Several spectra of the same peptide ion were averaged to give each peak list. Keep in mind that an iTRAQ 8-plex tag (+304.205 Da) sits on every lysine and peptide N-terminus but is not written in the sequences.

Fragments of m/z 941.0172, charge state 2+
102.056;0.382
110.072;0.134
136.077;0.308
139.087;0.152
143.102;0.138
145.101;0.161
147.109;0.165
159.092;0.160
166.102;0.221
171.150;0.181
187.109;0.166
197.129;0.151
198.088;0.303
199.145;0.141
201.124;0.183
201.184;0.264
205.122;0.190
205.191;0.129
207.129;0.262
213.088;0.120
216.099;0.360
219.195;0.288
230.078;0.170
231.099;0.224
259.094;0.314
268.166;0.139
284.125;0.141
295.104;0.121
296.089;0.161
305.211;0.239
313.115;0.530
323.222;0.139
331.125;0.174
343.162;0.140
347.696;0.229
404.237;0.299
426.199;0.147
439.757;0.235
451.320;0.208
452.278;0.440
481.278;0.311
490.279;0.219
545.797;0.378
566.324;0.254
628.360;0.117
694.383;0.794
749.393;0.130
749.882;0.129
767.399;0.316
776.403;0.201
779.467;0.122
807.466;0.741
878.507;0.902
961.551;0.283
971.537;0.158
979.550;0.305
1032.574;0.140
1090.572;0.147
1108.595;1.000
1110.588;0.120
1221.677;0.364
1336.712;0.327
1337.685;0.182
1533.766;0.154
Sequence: FNQLATEIDNTVVL
Probability correct: 99%
Monoisotopic mass: 1880.0198 Da
Intensity explained: 41%
Cleavages seen: 9 of 13
Protein match: Thiol peroxidase (tpx, P0A862)
Fragment assignments: 1108.595: b7, 878.507: b5, 694.383: b3, 807.466: b4, 313.115: internal DNT-H2O, 452.278: b1, 102.056: immonium E, 1221.677: b8, 1336.712: b9, 979.550: b6, 566.324: b2, 305.211: intact tag, 331.125: internal DNT, 343.162: internal IDN, 779.467: a4

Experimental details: Organism of origin: Escherichia coli. These are HCD spectra.